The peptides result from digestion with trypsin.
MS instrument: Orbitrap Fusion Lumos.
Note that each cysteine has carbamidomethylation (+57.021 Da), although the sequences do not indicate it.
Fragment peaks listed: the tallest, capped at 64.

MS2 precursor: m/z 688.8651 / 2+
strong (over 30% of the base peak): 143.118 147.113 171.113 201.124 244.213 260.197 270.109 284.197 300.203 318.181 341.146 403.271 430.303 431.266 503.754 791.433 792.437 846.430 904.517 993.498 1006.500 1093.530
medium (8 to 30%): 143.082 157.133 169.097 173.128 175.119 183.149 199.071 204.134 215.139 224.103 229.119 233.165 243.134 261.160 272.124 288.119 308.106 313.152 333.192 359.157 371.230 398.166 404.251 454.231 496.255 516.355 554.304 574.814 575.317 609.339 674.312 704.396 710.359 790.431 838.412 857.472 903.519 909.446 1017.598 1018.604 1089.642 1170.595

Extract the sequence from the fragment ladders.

The precursor ion at m/z 688.8651 carries charge 2+, so its neutral mass is 1375.716 Da.

Start at 19.018 (water plus a proton) and follow the y series from the C-terminus:
y1 147.113: +128.095 = K
y2 333.192: +186.079 = W
y3 496.255: +163.063 = Y
y4 609.339: +113.084 = L/I
y6 838.412: +229.073 = possibly D + N (order not shown)
y7 909.446: +71.034 = A
y8 1006.500: +97.054 = P
y9 1093.530: +87.030 = S
MH+ exceeds the last y ion by 283.19, corresponding to unidentified residues

Series: b; read from: N-terminus; start: a proton (1.007):
b2 171.113: +170.106 = possibly A + V, or G + L/I (order not shown)
b3 284.197: +113.084 = L/I
b4 371.230: +87.033 = S

The steps fix (170.106 Da)LSPA(229.073 Da)LYWK, where a mass stands for residues that they leave open. L stands for leucine or isoleucine, which have the same mass.

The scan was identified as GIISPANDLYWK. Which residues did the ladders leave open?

The gap of 170.106 is GI, calculated 170.106.
The gap of 229.073 is ND, calculated 229.070.
Peptide mass: 1375.714 Da (calculated).

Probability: 0.99
Peak labels: a2 = 143.118, y8 = 1006.500, y8++ = 503.754, y1 = 147.113, y9 = 1093.530, b2 = 171.113, b3 = 284.197, internal-PAND = 398.166, y7 = 909.446, y6 = 838.412, y4 = 609.339, y2 = 333.192, y3 = 496.255, internal-PANDLY = 674.312, b4 = 371.230
Looks chimeric with: ESAALISGIESIGK/2 at m/z 687.88, with y2 = 204.134, b3 = 288.119, b4 = 359.157, y4 = 404.251, y8 = 790.431, y9 = 903.519